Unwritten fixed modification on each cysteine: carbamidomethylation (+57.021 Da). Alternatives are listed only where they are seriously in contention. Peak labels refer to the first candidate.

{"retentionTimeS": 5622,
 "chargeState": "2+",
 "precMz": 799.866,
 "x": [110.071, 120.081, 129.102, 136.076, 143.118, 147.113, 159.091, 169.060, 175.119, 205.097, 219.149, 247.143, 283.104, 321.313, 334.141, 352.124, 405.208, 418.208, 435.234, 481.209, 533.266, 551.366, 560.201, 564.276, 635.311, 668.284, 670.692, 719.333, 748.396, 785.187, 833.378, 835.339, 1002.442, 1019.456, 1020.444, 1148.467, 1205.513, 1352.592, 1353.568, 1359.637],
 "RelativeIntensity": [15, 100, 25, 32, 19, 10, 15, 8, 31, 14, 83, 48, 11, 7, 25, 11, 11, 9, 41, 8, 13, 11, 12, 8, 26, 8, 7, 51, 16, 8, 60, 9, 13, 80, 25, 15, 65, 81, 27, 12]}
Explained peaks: imm F at 120.081 | imm W at 159.091 | y(1) at 175.119 | int FG at 205.097 | a(2) at 219.149 | b(2) at 247.143 | int FGE at 334.141 | y(3) at 405.208 | y(4) at 533.266 | y(11)-NH3²⁺ at 668.284 | y(6) at 719.333 | y(7) at 833.378 | y(8)-NH3 at 1002.442 | y(8) at 1019.456 | y(10) at 1205.513 | y(11) at 1352.592
Peptide candidates: {"FVFGEWNGEQTER": "99%"}
Modified residues: none
Chemical formula: C72H99N19O23
Theoretical neutral mass: 1597.7161 Da
Bonds covered: 8 of 12
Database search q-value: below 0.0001
Organism: Bacillus atrophaeus
Order not shown by the fragments: F1-V2, G4-E5, G8-E9, T11-E12

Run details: The sample was taken from Bacillus atrophaeus ATCC 9372. Recorded for this sample: strain: ATCC 9372; material: spores; extract: SDS-PAGE single band, trypsin digest. The protease used was trypsin. Acquisition was done on Q Exactive HF.